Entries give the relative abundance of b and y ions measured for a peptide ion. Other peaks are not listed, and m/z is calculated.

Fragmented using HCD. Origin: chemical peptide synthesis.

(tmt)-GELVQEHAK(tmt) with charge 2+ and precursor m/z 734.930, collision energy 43
[287.192,29] <b1>
[376.276,89] <y1>
[416.234,100] <b2>
[447.313,67] <y2>
[529.318,83] <b3>
[584.372,61] <y3>
[628.387,61] <b4>
[713.414,20] <y4>
[756.445,50] <b5>
[885.488,63] <b6>
[1022.547,20] <b7>

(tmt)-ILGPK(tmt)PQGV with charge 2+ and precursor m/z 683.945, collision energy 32
[303.166,2] <y3>
[343.254,100] <b1>
[400.219,28] <y4>
[427.768,3] <y6(2+)>
[456.338,63] <b2>
[484.339,79] <b5(2+)>
[512.821,9] <y8(2+)>
[513.360,28] <b3>
[532.865,3] <b6(2+)>
[596.895,48] <b7(2+)>
[625.405,30] <b8(2+)>
[757.477,2] <y5>
[854.530,14] <y6>
[911.551,30] <y7>
[967.670,9] <b5>
[1024.635,32] <y8>

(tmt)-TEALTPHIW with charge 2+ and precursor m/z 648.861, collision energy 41
[205.097,8] <y1>
[318.181,2] <y2>
[331.218,5] <b1>
[455.240,2] <y3>
[460.260,25] <b2>
[490.274,4] <b7(2+)>
[531.298,75] <b3>
[552.293,2] <y4>
[644.382,80] <b4>
[745.429,100] <b5>
[842.482,3] <b6>
[979.541,1] <b7>

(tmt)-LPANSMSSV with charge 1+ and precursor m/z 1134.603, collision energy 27
[343.254,78] <b1>
[440.307,5] <b2>
[511.344,16] <b3>
[624.266,2] <y6>
[625.387,20] <b4>
[712.419,18] <b5>
[792.356,100] <y8>
[843.460,27] <b6>
[930.492,20] <b7>
[1017.524,17] <b8>

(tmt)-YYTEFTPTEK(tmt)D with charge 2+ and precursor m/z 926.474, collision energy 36
[393.234,91] <b1>
[491.303,36] <y2>
[556.297,42] <b2>
[620.345,11] <y3>
[657.345,20] <b3>
[786.387,53] <b4>
[818.446,100] <y5>
[919.493,27] <y6>
[933.456,46] <b5>
[1034.503,34] <b6>
[1066.562,14] <y7>
[1195.604,11] <y8>
[1296.652,18] <y9>

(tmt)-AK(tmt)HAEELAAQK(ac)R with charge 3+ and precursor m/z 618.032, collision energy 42
[175.119,99] <y1>
[301.207,23] <b1>
[329.736,28] <b2(2+)>
[345.224,12] <y2>
[398.266,71] <b3(2+)>
[433.784,34] <b4(2+)>
[498.306,51] <b5(2+)>
[544.320,27] <y4>
[562.827,100] <b6(2+)>
[615.357,27] <y5>
[619.369,63] <b7(2+)>
[654.887,50] <b8(2+)>
[690.406,29] <b9(2+)>
[728.441,35] <y6>
[754.435,21] <b10(2+)>
[776.444,16] <y11(2+)>
[857.484,35] <y7>
[986.527,36] <y8>
[1057.564,35] <y9>
[1194.623,32] <y10>

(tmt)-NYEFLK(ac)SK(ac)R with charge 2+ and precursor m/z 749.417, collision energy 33
[175.119,94] <y1>
[344.213,100] <b1>
[432.257,29] <y3>
[507.276,37] <b2>
[602.362,22] <y4>
[636.319,83] <b3>
[715.446,19] <y5>
[783.387,65] <b4>
[862.515,43] <y6>
[896.472,71] <b5>
[991.557,37] <y7>
[1066.577,50] <b6>
[1154.620,59] <y8>
[1323.715,15] <b8>

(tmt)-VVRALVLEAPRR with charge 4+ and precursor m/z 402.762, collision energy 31
[175.119,16] <y1>
[214.640,5] <y3(2+)>
[250.159,100] <y4(2+)>
[292.708,16] <b3(2+)>
[314.680,3] <y5(2+)>
[329.239,11] <b1>
[371.222,19] <y6(2+)>
[384.768,11] <b5(2+)>
[420.756,25] <y7(2+)>
[427.270,4] <y11(3+)>
[428.273,15] <y3>
[434.303,38] <b6(2+)>
[477.298,39] <y8(2+)>
[478.643,8] <b11(3+)>
[490.845,39] <b7(2+)>
[499.310,4] <y4>
[512.817,18] <y9(2+)>
[555.366,76] <b8(2+)>
[590.884,7] <b9(2+)>